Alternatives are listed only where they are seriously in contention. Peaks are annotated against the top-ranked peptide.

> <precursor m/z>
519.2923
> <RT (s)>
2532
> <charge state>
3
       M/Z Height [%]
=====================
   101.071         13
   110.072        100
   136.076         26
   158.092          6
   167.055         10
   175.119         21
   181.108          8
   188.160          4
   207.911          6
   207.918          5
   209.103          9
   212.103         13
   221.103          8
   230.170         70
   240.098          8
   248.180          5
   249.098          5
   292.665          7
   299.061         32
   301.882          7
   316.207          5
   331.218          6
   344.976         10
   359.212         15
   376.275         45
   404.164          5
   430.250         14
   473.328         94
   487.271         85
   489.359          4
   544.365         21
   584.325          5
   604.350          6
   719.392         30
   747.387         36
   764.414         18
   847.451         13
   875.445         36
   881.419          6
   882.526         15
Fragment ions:
376.28  y1+ +K[TMT6plex]
473.33  y2+ +P
544.37  y3+ +A
359.21  b1+ +[TMT6plex]-E
430.25  b2+ +A
487.27  b3+ +G
584.33  b4+ +P
747.39  b5+ +Y
875.45  b6+ +Q
331.22  a1+
719.39  a5+
847.45  a6+
181.11  int. HA-CO
209.10  int. HA
101.07  Imm-Q
110.07  Imm-H
136.08  Imm-Y
230.17  cleaved tag
Sequence: [TMT6plex]-EAGPYQHAPK[TMT6plex]
Assignment confidence: 99%
Also possible: nothing close
PTMs: a TMT 6/10/11-plex tag on the N-terminus and a TMT 6/10/11-plex tag on K10
Formula: C65[13C]8H112N16[15N]2O19
Monoisotopic mass: 1554.8560 Da
Bonds covered: 9 of 9
Protein match: Actin-binding Rho-activating protein (Abra, Q8BUZ1)
Protein positions: 65-74
Protein's organism: Mus musculus
Observed mass: 1554.855 Da

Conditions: The material is from Mus musculus. Sample conditions: material: heart; mixed conditions: sexes and strains or genotypes in one TMT set; fraction: 3. Digestion was done with trypsin. The instrument in this experiment was Q Exactive HF; ions were fragmented by HCD.